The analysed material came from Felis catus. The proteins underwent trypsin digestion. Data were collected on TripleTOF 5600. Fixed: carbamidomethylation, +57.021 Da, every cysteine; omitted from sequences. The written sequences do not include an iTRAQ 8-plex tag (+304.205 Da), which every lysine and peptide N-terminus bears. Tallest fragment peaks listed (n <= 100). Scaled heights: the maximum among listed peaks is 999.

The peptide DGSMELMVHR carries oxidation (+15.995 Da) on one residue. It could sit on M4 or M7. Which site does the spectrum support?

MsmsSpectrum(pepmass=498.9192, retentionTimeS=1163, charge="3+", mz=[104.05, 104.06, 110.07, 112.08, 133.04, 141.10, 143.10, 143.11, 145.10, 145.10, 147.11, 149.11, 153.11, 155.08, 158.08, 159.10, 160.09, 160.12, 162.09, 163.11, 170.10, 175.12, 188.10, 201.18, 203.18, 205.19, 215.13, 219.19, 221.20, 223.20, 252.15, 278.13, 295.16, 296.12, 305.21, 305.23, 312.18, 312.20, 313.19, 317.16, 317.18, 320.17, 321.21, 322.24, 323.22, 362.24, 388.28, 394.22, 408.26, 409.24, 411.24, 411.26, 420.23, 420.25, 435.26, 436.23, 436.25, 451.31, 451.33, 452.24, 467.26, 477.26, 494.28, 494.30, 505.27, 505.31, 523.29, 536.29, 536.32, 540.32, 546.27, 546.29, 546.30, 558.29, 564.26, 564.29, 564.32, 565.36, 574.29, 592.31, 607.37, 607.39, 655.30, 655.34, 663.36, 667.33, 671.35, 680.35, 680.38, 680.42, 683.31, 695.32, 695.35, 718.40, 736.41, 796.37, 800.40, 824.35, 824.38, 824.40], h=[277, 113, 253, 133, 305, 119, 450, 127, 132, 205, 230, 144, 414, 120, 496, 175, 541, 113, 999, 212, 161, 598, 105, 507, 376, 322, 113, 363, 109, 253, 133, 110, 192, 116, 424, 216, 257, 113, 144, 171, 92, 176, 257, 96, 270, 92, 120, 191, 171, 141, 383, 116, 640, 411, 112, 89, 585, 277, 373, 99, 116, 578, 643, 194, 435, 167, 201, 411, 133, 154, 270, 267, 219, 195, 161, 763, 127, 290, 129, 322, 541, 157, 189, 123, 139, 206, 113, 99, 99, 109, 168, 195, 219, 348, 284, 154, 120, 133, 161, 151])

The site is M7: DGSMELM(+15.99)VHR. What is seen for y4 at 558.29, b4 at 695.32 and b5 at 824.38 fits M7 and does not fit M4.

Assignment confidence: firm, 99%
Annotated peaks:
ion	m/z
b3	564.29
y4-CH4SO	494.28
b1	420.23
y1	175.12
b2	477.26
y5-CH4SO	607.37
whole tag	305.21
a3	536.29
y3	411.24
immonium M	104.05
b3-H2O	546.29
y2	312.18
immonium H	110.07
y4	558.29
b4	695.32
y3-NH3	394.22
b5	824.38
a5	796.37
y6	800.40